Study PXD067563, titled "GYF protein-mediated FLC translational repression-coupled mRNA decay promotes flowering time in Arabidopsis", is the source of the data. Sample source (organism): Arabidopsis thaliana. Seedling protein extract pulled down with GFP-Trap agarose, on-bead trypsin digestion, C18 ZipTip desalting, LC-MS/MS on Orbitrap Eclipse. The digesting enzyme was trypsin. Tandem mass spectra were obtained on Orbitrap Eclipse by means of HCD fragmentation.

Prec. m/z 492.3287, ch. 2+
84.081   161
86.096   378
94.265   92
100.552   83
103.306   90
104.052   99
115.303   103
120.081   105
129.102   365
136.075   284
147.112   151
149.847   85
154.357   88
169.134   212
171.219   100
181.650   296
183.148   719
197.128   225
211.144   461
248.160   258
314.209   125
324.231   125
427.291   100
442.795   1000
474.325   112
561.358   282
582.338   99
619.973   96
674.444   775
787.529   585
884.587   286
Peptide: VPLLSLITK
Certainty: very high, 99%
Formula: C47H86N10O12; Bonds covered: 7 of 8; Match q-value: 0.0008; Observed mass: 982.643 Da; Stretches of unproven order: none
Peak annotations: immonium K-NH3 84.08, immonium L/I 86.10, y(1)-H2O 129.10, y(1) 147.11, a(2) 169.13, internal PL-CO 183.15, b(2) 197.13, internal PL 211.14, y(2) 248.16, internal LLS 314.21, internal LLSL 427.29, y(8)++ 442.80, y(4) 474.33, y(5) 561.36, y(6) 674.44, y(7) 787.53, y(8) 884.59